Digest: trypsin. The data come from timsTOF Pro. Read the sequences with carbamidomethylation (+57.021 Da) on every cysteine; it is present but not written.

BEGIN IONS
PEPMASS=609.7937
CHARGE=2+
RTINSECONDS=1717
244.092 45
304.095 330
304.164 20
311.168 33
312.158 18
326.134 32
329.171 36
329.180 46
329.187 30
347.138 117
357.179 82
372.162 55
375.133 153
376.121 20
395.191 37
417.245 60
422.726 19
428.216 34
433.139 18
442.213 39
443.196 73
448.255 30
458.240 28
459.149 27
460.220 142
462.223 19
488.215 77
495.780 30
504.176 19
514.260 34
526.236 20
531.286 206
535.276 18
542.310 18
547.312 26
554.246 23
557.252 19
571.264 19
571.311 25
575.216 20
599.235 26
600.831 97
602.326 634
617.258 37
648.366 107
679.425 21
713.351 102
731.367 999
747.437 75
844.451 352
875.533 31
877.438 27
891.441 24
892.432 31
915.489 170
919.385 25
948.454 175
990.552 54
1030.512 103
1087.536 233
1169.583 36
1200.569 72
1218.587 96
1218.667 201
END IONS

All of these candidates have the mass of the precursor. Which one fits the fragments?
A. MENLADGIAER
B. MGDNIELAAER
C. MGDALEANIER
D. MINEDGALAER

C, sequence MGDALEANIER. Ion matches (b and y): 7 for A, 6 for B, 14 for C and 4 for D.

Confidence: high
Peak annotations:
304.16,y2 +ER
417.25,y3 +I
531.29,y4 +N
602.33,y5 +A
731.37,y6 +E
844.45,y7 +L
422.73,y7++
915.49,y8 +A
1030.51,y9 +D
1087.54,y10 +G
304.10,b3 +MGD
375.13,b4 +A
488.22,b5 +L
617.26,b6 +E
514.26,y4-NH3
713.35,y6-H2O
357.18,y6-H2O++
347.14,a4
460.22,a5
244.09,internal GDA
428.22,internal LEAN